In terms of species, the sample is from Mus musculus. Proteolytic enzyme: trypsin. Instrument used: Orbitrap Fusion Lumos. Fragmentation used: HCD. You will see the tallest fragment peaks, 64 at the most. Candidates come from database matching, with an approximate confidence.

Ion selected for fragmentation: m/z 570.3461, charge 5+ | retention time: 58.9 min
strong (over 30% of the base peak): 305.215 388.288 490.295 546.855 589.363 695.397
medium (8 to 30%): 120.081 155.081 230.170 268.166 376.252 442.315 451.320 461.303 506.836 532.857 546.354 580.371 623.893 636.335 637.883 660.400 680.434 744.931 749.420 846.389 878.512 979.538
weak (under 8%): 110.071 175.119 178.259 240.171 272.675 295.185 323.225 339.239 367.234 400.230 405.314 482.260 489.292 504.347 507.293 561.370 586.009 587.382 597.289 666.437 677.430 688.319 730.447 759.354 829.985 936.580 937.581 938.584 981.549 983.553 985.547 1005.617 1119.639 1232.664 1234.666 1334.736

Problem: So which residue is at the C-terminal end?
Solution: Lysine (K)

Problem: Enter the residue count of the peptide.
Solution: Residues: 15.

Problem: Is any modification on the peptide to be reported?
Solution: Yes. What should be reported: a TMTpro tag on the N-terminus, a TMTpro tag on K5, a TMTpro tag on K14 and a TMTpro tag on K15.

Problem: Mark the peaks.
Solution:
451.320,y1+ +K[+304.2071]
442.315,y2++ +K[+304.2071]
506.836,y3++ +E
580.371,y4++ +F
637.883,y5++ +D
695.397,y6++ +D
744.931,y7++ +V
829.985,y9++ +GL
878.512,y10++ +P
586.009,y10+++
376.252,b1+ +[+304.2071]-A
490.295,b2+ +N
589.363,b3+ +V
660.400,b4+ +A
546.855,b5++ +K[+304.2071]
623.893,b7++ +PG
680.434,b8++ +L
561.370,a3+
155.081,internal PG
268.166,internal PGL
367.234,internal PGLV
482.260,internal PGLVD
504.347,internal AK[+304.2071]
587.382,internal K[+304.2071]PG
597.289,internal PGLVDD
120.081,imm. F
305.215,tag ion

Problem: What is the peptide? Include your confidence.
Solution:
1. [+304.2071]-ANVAK[+304.2071]PGLVDDFEK[+304.2071]K[+304.2071] 99%